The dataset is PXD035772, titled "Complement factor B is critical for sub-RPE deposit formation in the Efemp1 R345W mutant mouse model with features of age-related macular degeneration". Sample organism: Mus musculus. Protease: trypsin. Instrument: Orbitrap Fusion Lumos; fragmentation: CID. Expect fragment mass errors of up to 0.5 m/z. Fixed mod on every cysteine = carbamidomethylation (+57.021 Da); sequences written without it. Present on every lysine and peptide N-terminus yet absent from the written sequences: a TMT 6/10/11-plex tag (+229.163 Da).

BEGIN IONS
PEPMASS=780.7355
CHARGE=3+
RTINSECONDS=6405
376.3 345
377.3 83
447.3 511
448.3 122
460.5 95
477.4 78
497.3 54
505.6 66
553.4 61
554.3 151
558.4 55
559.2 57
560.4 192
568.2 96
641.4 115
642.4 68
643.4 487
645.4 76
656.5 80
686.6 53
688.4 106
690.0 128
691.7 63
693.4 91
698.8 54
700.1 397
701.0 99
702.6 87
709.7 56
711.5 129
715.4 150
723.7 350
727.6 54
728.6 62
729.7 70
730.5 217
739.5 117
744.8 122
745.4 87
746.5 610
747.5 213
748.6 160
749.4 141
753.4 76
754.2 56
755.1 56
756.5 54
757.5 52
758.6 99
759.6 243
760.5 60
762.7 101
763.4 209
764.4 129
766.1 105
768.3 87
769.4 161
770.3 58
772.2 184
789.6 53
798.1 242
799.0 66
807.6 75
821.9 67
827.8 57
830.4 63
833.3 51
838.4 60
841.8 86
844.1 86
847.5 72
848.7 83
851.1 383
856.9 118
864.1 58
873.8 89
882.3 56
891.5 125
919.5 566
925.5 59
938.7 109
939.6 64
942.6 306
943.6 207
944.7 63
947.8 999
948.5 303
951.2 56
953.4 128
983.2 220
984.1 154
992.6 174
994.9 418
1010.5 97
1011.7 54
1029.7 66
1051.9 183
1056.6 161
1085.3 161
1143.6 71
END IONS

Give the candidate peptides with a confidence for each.
#1 ASGISTPVSNDM[Oxidation]CSQLAK, almost certain, 99%

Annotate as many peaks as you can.
376.3: y1, 377.3: y1 13C, 447.3: y2, 448.3: y2 13C, 558.4: b4, 560.4: y3, 645.4: b5, 656.5: y9 2+, 688.4: y4, 700.1: y10 2+, 746.5: b6, 747.5: b6 13C, 798.1: y12 2+, 848.7: y13 2+, 942.6: b8, 943.6: b8 13C, 947.8: b16 2+, 948.5: y15 2+, 983.2: b17 2+, 1029.7: b9, 1143.6: b10

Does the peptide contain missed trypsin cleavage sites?
Zero missed sites.

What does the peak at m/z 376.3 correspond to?
Ion y1 is the peak at m/z 376.3: the last residue (K), charge 1+.

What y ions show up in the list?
y1, y2, y3, y4, y9, y10, y12, y13 and y15.

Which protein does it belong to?
ADAMTS-like protein 1 (Adamtsl1, Q8BLI0), residues 1560 to 1577.